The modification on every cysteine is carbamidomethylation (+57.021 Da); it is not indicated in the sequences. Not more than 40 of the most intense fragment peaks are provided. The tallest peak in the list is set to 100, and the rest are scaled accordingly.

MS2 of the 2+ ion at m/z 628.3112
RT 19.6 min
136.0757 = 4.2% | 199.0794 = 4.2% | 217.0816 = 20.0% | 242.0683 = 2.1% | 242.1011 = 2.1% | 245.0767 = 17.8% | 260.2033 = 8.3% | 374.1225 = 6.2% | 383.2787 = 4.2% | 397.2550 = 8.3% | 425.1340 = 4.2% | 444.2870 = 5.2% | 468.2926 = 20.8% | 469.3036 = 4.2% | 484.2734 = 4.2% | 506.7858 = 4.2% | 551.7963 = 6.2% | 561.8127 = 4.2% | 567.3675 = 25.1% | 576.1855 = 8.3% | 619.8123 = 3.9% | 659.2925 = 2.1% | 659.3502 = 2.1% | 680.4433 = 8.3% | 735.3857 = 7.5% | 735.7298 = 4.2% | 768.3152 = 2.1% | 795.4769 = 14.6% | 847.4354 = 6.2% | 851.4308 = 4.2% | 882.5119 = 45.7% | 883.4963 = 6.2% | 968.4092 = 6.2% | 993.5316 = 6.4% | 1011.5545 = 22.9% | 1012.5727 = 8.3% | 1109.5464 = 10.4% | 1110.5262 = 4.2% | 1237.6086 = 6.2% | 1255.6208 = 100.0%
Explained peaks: y2 (260.2033) | y3 (397.2550) | y4 (468.2926) | y5 (567.3675) | y6 (680.4433) | y7 (795.4769) | y8 (882.5119) | y9 (1011.5545) | b2 (245.0767) | b3 (374.1225) | b5 (576.1855) | y9-H2O (993.5316) | a2 (217.0816) | precursor-NH3 2+ (619.8123) | precursor (1255.6208)
Possible identities:
1) DEESDLVAHLK (0.99)
Chemical formula: C53H86N14O21 | Mass error: -1.1 ppm | Explained intensity: 73% | Precursor neutral mass: 1254.608 Da | Order not fixed by the main ion series: D1-E2, L10-K11

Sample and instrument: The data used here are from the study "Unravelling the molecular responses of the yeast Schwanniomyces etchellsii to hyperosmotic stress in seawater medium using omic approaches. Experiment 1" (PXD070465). The protease here was trypsin. Source instrument: TripleTOF 6600+.